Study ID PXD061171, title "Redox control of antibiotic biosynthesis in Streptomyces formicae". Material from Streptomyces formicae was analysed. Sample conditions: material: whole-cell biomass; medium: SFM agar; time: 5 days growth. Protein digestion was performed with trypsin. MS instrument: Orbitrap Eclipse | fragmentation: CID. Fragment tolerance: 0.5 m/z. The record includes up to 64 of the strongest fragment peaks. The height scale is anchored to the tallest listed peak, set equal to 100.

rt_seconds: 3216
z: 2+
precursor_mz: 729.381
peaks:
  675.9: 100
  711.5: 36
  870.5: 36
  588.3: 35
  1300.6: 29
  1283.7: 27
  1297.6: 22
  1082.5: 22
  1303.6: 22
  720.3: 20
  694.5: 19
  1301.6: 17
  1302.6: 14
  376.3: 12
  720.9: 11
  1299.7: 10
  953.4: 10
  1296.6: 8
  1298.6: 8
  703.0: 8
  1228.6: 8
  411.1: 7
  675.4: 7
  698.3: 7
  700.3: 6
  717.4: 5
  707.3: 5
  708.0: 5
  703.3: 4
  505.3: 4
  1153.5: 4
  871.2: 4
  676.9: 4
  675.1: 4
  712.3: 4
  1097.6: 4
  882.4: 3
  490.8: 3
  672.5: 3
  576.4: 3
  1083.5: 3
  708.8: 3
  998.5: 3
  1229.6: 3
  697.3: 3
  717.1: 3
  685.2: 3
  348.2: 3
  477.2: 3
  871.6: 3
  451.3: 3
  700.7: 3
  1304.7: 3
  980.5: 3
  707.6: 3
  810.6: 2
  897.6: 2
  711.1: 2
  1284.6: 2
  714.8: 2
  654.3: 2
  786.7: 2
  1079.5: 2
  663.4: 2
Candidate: [+304.2071]-AEASSFTVADR (very high, 99%)
Chemical formula: C56[13C]7H101N15[15N]2O22
Calculated monoisotopic mass: 1456.7483 Da
Explained intensity: 20%
Labelled peaks: a1 348.2 | b1 376.3 | b2 505.3 | b3 576.4 | b4 663.4 | p-H2O²⁺ 720.3 | y8 882.4 | b6 897.6 | y9 953.4 | b7-H2O 980.5 | b7 998.5 | b8-H2O 1079.5 | y10 1082.5 | y10 13C 1083.5 | b8 1097.6 | b10 1283.7 | b10 13C 1284.6